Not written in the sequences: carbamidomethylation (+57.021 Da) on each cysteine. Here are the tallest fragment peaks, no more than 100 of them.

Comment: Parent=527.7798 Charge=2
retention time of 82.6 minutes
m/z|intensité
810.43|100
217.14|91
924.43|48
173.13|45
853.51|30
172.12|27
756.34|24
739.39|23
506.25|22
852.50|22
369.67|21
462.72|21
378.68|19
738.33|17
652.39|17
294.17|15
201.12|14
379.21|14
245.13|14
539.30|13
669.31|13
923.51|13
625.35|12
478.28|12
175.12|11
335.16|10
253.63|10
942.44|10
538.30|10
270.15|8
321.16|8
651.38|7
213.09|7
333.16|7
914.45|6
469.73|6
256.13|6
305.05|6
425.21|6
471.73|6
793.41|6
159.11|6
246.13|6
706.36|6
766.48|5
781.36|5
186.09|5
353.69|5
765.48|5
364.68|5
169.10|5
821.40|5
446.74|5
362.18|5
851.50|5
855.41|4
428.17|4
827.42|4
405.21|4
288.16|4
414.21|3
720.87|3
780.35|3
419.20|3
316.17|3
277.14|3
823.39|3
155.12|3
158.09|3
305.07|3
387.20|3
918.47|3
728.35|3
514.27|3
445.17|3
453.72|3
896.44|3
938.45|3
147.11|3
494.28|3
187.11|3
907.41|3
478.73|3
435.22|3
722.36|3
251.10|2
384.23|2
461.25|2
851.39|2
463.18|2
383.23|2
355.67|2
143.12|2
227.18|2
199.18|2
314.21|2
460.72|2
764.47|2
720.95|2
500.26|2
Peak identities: 175.12 y1 +R; 379.21 y3 +GF; 478.28 y4 +V; 625.35 y5 +F; 739.39 y6 +N; 810.43 y7 +A; 923.51 y8 +I; 245.13 b2 +MI; 316.17 b3 +A; 158.09 y1-NH3; 362.18 y3-NH3; 461.25 y4-NH3; 722.36 y6-NH3; 793.41 y7-NH3; 217.14 a2; 333.16 int ANF
Suggested sequence: MIANFVGFR (confidence 99%)
Calculated mass: 1053.5430 Da
Explained intensity: 33%
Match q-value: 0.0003
Protein: Angiotensinogen (Agt, P11859)
Residues: 99-107
Organism: Mus musculus
Precursor neutral mass: 1053.545 Da
Stretches of unproven order: G7-F8

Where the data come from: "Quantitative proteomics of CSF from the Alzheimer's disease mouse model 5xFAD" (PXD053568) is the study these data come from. The material is from Mus musculus. The sample: material: cerebrospinal fluid. Protease: trypsin. These are HCD spectra acquired on Q Exactive HF.